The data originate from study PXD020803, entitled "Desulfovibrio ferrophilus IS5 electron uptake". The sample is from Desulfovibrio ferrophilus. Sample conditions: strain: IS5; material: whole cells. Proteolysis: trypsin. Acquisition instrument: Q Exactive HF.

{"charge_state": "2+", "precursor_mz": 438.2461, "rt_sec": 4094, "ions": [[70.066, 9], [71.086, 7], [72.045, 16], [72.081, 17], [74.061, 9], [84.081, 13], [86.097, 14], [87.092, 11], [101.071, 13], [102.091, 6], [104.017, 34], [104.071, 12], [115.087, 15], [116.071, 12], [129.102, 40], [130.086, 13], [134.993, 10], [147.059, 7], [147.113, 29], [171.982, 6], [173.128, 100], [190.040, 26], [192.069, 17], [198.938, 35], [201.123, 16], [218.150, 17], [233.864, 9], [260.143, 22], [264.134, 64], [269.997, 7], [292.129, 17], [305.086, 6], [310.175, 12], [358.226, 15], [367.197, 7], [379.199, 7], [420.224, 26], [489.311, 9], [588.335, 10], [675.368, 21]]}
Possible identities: {"TVADLGTAK": "confident"}
Modified residues: none
Formula: C37H66N10O14
Error: +1.9 ppm
Intensity explained: 40%
Cleavages seen: 3 of 8
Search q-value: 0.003
Species: Desulfovibrio ferrophilus
Specificity: one end was not made by the enzyme
Stretches of unproven order: T1-V2, A3-T7
Assignments:
* 173.13 = a2
* 129.10 = y1-H2O
* 147.11 = y1
* 675.37 = y7
* 72.08 = imm V
* 218.15 = y2
* 201.12 = b2
* 86.10 = imm L/I
* 130.09 = y1-NH3
* 84.08 = imm K-NH3
* 74.06 = a1